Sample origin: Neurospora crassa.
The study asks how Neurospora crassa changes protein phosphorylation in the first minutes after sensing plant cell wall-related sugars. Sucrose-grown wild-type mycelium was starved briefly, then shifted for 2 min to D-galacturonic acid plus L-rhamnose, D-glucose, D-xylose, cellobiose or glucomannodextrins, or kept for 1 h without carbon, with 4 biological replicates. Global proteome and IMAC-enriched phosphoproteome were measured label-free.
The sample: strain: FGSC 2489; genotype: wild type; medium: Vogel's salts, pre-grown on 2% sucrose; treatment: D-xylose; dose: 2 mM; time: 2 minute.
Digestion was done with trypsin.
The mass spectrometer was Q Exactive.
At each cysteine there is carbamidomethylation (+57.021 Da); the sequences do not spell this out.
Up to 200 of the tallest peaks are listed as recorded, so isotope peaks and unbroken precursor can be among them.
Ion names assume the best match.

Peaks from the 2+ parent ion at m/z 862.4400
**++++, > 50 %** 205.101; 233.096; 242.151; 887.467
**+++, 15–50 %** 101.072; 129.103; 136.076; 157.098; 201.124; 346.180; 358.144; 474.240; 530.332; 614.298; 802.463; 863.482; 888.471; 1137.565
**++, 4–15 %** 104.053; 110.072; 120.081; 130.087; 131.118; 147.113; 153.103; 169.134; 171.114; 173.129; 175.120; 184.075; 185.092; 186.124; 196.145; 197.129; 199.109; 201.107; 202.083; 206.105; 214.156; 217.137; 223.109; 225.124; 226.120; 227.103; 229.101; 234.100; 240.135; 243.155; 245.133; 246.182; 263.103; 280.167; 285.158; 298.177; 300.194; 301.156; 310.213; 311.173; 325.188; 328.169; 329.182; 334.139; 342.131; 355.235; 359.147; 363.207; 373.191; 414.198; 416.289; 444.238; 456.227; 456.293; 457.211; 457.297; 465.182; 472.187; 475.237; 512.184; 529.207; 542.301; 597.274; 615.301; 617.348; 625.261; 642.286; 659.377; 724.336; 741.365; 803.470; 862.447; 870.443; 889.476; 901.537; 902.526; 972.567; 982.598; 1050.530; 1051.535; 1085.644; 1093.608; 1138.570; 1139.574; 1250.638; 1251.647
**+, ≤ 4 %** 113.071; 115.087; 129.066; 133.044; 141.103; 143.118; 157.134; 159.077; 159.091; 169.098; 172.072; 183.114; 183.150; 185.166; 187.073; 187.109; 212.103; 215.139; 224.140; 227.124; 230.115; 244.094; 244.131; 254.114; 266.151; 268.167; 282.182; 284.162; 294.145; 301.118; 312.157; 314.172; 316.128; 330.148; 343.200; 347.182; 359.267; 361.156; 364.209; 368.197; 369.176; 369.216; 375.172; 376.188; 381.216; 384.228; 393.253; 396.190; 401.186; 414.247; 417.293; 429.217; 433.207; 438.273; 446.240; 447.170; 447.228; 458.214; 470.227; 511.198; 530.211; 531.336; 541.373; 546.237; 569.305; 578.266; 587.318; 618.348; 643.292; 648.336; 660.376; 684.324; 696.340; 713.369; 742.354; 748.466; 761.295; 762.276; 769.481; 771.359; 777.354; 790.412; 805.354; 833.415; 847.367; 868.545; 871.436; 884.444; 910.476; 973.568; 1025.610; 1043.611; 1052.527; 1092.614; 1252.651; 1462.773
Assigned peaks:
233.096: b2
205.101: a2
887.467: y8
242.151: internal LQ
888.471: y8 isotope
1137.565: y10
358.144: internal PME
346.180: b3
136.076: Imm-Y
129.103: y1-18
474.240: b4
101.072: Imm-Q
201.124: internal IS
530.332: y5
1138.570: y10 isotope
147.113: y1
214.156: internal LQ-28
416.289: y4
246.182: y2
529.207: internal PMENG
1050.530: y9
373.191: internal MLQ
1250.638: y11
173.129: internal IS-28
659.377: y6
472.187: internal PMEN
328.169: b3-18
285.158: internal NGI
229.101: internal PM
1251.647: y11 isotope
311.173: internal QIS-18
234.100: b2 isotope
862.447: p^2+
1051.535: y9 isotope
130.087: y1-17
206.105: a2 isotope
245.133: internal ML
243.155: internal LQ isotope
104.053: Imm-M
456.227: b4-18
889.476: y8 2nd isotope
217.137: internal ML-28
870.443: y8-17
1139.574: y10 2nd isotope
201.107: internal PM-28
457.211: b4-17
355.235: internal LQI
329.182: internal QIS
171.114: internal GI
359.147: internal PME isotope
414.198: internal ENGI
444.238: y8^2+
530.211: internal PMENG isotope
790.412: y7
347.182: b3 isotope
244.094: internal EN
660.376: y6 isotope
531.336: y5 isotope
143.118: internal GI-28
359.267: y3
172.072: internal NG
183.114: internal IS-18
1252.651: y11 2nd isotope
384.228: internal NGIV
587.318: b5
417.293: y4 isotope
458.214: b4-17 isotope
Best hit: TMLQISYPMENGIVK
Confidence: near certain
Mods: none | Chemical formula: C76H126N18O23S2 | Share of listed intensity explained: 59% | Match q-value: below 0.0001 | Species: Neurospora crassa | Precursor neutral mass: 1722.865 Da | Order not shown by the fragments: T1-M2